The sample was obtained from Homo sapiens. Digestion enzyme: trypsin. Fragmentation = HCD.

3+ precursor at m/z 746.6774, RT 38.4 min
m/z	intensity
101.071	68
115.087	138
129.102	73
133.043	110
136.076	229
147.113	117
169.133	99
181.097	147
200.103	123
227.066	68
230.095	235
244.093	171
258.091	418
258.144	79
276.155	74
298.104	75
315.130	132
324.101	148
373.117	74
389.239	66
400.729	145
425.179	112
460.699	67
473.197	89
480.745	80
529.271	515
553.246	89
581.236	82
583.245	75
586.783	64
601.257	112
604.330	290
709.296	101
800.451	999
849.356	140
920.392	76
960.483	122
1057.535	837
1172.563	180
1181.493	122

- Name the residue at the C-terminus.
  It is lysine (K).

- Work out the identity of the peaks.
  147.113 → y1 +K
276.155 → y2 +E
389.239 → y3 +L
604.330 → y5 +SQ
800.451 → y7 +PV
400.729 → y7^2
960.483 → y8 +C(cam)
480.745 → y8^2
1057.535 → y9 +P
529.271 → y9^2
1172.563 → y10 +D
586.783 → y10^2
324.101 → b2 +YC(cam)
581.236 → b5 +SGL
709.296 → b7 +GA
1181.493 → b12
129.102 → y1-18
258.144 → y2-18
849.356 → b9-18
920.392 → b10-18
553.246 → a5
200.103 → int(AQ)
230.095 → int(PC(cam)-28)
244.093 → int(QD)
258.091 → int(PC(cam))
315.130 → int(AQD)
373.117 → int(DPC(cam))
101.071 → imm. Q
133.043 → imm. C(cam)
136.076 → imm. Y

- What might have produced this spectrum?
  YC(cam)SGLGAGTAQDPC(cam)PVSQLEK [near certain, 99%]

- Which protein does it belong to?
  Protein KRBA1 (KRBA1, A5PL33), residues 709 to 729.